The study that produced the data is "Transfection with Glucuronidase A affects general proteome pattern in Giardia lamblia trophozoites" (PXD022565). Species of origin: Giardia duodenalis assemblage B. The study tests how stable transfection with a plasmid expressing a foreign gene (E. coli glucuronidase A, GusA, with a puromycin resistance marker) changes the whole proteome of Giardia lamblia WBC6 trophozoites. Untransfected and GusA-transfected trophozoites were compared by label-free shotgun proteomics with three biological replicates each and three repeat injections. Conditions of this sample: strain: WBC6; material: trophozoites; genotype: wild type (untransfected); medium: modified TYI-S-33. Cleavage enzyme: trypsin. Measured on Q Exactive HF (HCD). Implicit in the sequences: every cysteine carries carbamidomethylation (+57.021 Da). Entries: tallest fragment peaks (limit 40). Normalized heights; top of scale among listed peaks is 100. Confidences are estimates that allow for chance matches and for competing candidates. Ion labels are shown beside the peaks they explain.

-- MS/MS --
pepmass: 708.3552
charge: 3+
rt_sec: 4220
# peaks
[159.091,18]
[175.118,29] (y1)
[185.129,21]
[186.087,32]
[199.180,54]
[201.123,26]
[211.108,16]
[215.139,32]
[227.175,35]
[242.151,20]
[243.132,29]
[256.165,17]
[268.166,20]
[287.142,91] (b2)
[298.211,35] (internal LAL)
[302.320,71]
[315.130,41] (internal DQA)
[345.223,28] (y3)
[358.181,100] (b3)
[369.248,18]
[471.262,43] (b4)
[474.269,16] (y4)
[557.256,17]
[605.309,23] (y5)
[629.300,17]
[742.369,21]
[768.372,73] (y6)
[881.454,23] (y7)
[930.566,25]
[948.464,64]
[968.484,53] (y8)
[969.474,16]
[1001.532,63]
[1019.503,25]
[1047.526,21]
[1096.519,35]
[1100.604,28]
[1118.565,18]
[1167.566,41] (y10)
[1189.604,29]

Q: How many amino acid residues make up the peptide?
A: 18 amino acid residues.

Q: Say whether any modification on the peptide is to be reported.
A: Yes, specifically acetylation on the N-terminus.

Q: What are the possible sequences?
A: [Acetyl]-MLALIEDQAQSLYMEGIR
Assignment confidence: very strong, 99%